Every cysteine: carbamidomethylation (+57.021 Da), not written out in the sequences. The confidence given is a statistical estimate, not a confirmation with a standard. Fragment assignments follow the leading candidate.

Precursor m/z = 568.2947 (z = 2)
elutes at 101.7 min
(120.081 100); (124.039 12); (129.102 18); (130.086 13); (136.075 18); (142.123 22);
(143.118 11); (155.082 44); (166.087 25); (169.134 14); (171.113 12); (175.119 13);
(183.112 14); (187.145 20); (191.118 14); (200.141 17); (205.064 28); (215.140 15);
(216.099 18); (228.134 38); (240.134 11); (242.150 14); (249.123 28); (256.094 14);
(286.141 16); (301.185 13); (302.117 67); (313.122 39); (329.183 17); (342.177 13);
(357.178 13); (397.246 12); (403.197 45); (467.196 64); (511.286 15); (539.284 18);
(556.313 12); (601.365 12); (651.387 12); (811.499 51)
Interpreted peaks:
  120.081 imm. F
  166.087 y1
  187.145 a2
  215.140 b2
  216.099 TGG internal
  228.134 GGL internal
  249.123 y2-CH4SO
  301.185 a4
  302.117 PGM[Oxidation] internal
  313.122 y2
  329.183 b4
  342.177 GGLN internal
  403.197 y4-CH4SO
  467.196 y4
  539.284 b6-NH3
  556.313 b6
  651.387 b7-H2O
Likeliest peptide: LTGGLNIPGM[Oxidation]F
Probability correct: 98%
Modifications: oxidation on M10
Elemental formula: C51H82N12O15S
Bond coverage: 6 of 10
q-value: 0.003
Order not shown by the fragments: L1-T2, L5-N6, P8-G9

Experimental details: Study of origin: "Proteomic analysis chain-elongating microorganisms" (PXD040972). The sample: organism: Clostridium kluyveri-dominated enrichment culture; material: cell pellet; medium: mineral medium. The digestion used trypsin. Data were collected with HCD fragmentation on Q Exactive.